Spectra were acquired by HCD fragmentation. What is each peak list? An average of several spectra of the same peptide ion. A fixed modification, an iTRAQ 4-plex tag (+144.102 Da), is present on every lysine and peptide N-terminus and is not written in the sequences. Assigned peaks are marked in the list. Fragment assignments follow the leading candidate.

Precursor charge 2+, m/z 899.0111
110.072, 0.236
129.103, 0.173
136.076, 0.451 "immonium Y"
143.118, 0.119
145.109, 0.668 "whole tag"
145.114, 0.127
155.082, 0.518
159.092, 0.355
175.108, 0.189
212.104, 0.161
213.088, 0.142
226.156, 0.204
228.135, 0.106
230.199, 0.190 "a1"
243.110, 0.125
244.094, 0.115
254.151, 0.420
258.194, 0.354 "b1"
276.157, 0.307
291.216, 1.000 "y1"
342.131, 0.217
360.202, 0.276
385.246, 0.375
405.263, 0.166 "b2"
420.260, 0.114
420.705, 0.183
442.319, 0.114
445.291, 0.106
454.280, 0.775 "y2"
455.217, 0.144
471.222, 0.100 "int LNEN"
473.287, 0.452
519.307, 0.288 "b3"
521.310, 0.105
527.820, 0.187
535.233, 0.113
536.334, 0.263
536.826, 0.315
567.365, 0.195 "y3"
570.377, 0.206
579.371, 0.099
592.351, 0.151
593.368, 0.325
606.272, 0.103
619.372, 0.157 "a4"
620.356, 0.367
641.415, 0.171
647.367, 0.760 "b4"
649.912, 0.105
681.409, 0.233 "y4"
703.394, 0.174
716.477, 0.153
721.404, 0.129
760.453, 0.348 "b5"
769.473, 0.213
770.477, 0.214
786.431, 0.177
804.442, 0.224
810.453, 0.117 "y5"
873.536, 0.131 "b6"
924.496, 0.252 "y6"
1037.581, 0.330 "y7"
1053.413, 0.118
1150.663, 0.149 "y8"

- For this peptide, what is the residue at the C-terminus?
  K (lysine).

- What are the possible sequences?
  IFNQILNENIYK (secure, 99%)

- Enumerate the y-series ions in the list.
  y1, y2, y3, y4, y5, y6, y7 and y8.

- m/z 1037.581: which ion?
  The ion observed at m/z 1037.581 is y7. It represents the last 7 residues (LNENIYK), charge 1+.

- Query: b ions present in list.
  b1, b2, b3, b4, b5 and b6.